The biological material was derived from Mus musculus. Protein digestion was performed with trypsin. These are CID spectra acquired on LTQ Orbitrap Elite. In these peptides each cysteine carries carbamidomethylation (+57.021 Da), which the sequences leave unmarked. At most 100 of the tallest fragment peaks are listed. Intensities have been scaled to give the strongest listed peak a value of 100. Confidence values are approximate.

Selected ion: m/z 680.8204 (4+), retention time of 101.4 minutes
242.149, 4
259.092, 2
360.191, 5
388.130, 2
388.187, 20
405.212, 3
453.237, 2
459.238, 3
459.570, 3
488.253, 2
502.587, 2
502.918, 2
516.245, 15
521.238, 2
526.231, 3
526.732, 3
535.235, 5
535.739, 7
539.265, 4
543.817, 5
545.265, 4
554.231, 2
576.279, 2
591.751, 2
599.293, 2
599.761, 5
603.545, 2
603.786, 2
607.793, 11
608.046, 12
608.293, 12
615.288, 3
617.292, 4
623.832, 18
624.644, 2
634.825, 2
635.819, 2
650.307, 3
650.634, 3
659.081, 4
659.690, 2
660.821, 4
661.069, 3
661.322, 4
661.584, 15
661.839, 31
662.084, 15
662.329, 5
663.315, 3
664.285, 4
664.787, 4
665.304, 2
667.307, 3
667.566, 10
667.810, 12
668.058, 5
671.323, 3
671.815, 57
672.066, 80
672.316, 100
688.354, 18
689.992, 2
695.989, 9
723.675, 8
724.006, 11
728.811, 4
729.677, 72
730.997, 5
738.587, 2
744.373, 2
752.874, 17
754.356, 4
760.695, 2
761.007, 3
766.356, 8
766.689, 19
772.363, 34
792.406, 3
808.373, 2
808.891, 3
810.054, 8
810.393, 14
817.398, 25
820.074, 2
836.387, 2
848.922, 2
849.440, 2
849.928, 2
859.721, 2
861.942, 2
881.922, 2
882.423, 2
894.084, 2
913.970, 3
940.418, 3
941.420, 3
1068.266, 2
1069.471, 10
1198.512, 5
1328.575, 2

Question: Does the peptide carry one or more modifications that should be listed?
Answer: No.

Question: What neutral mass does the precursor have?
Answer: Mass (neutral) 2719.252 Da, computed as (m/z − 1.00728) × 4.

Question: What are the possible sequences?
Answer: EYLQTHWEEEECQQDVSLLRK
Posterior probability: 99%

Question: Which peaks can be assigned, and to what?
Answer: 388.187 = b3-H2O | 405.212 = YLQ internal | 459.238 = y11^3 | 459.570 = y11^3 isotope | 516.245 = b4-H2O | 535.235 = b8-H2O^2 | 535.739 = b8-NH3^2 | 543.817 = y9^2 | 545.265 = y13^3 | 599.761 = b9-H2O^2 | 607.793 = y19^4 | 608.046 = y19^4 isotope | 608.293 = y19^4 2nd isotope | 617.292 = b5-H2O | 623.832 = y10^2 | 650.307 = y15^3 | 664.285 = b10-H2O^2 | 664.787 = b10-H2O^2 isotope | 688.354 = y11^2 | 695.989 = y16^3 | 728.811 = b11-H2O^2 | 729.677 = y17^3 | 744.373 = a6 | 752.874 = y12^2 | 754.356 = b6-H2O | 772.363 = b6 | 808.891 = y13-NH3^2 | 810.054 = y19^3 | 810.393 = y19^3 isotope | 817.398 = y13^2 | 881.922 = y14^2 | 882.423 = y14^2 isotope | 941.420 = b7-NH3 | 1069.471 = b8-H2O | 1198.512 = b9-H2O